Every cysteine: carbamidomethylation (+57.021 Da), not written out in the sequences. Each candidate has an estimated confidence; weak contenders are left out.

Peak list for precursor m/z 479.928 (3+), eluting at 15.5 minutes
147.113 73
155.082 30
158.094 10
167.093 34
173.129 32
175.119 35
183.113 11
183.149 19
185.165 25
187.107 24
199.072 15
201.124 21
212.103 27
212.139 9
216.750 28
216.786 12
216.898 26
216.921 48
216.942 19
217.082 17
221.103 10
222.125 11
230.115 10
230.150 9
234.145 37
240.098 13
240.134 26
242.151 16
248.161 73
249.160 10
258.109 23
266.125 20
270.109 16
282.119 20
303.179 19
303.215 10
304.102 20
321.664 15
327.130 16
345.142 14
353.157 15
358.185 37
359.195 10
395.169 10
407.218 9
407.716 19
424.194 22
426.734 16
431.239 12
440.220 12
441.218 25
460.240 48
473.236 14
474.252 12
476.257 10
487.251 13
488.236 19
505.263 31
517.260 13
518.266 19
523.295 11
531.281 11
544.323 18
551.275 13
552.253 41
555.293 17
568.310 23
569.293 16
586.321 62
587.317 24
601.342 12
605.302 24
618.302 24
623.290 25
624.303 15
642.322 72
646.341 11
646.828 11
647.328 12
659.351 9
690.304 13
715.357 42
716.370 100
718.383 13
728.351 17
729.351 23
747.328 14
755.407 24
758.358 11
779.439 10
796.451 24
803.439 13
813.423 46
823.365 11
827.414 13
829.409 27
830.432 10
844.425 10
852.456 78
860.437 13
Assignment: KQESLPLHQETK, 0.99
Modifications: none; Chemical formula: C62H104N18O21; Monoisotopic mass: 1436.7623 Da; Matched intensity: 32%; Bond coverage: 7 of 11; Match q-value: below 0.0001; Protein: Kinectin 1 (KTN1, A0AAA9SFW6); Residues: 190-201; Species: Bos taurus; Measured neutral mass: 1436.762 Da; Residues the ladder does not order: K1-S4, Q9-E10
Fragment assignments: 147.113 = y1; 230.150 = y2-18; 240.134 = b2-17; 248.161 = y2; 321.664 = y5^2; 327.130 = int QES-18; 345.142 = int QES; 359.195 = y3-18; 395.169 = int HQE; 426.734 = y7^2; 473.236 = b4; 474.252 = precursor-17^3; 487.251 = y4-18; 488.236 = y4-17; 505.263 = y4; 568.310 = b5-18; 569.293 = b5-17; 586.321 = b5; 605.302 = int PLHQE; 642.322 = y5; 646.341 = b11^2; 646.828 = y11-17^2; 647.328 = y11-17^2 isotope; 755.407 = y6; 779.439 = b7-17; 796.451 = b7; 852.456 = y7

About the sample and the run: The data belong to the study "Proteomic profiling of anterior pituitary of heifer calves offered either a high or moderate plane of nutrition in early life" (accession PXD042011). The sample material stems from Bos taurus. Recorded for this sample: material: anterior pituitary; time: 21 weeks of age. Digestion protease: trypsin. Spectra were acquired by HCD fragmentation; the instrument was Q Exactive HF.